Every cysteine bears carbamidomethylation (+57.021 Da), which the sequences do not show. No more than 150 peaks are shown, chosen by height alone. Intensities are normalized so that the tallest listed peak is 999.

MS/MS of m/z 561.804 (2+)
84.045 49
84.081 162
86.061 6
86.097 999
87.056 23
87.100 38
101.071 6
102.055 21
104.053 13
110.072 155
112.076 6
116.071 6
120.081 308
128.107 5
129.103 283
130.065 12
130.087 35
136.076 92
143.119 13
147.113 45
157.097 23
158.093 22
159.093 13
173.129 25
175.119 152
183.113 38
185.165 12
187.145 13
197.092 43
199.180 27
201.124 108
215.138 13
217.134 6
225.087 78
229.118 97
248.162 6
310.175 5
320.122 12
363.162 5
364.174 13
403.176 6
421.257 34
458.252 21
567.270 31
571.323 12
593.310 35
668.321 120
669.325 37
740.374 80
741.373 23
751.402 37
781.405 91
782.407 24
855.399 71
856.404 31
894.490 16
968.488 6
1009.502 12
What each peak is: 175.12 (y1 +R) | 567.27 (y4 +FNM) | 668.32 (y5 +T) | 781.41 (y6 +L) | 894.49 (y7 +I) | 1009.50 (y8 +D) | 229.12 (b2 +LD) | 158.09 (y1-NH3) | 403.18 (y3-NH3) | 201.12 (a2) | 187.15 (internal LT-CO) | 215.14 (internal LT) | 86.10 (immonium L/I) | 87.06 (immonium N) | 104.05 (immonium M) | 120.08 (immonium F) | 87.10 (immonium L/I iso1) | 669.33 (y5 iso1) | 782.41 (y6 iso1)
Shortlist:
- LDILTFNMR (confident, 99%)
Mods: none | Explained intensity: 58% | Bond coverage: 6 of 8 | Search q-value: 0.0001 | Order not shown by the fragments: F6-M8

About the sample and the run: Species sampled: Arabidopsis thaliana. Sample details: strain: Col-0; material: roots; treatment: naphthyl acetic acid; dose: 5 µM; time: 3 days after treatment (17 days growth); medium: 0.3x Murashige and Skoog, 1% sucrose, liquid; extract: anti-GFP co-immunoprecipitation of crosslinked microsomes. The sample was digested using trypsin. The experiment used Q Exactive as its mass spectrometer.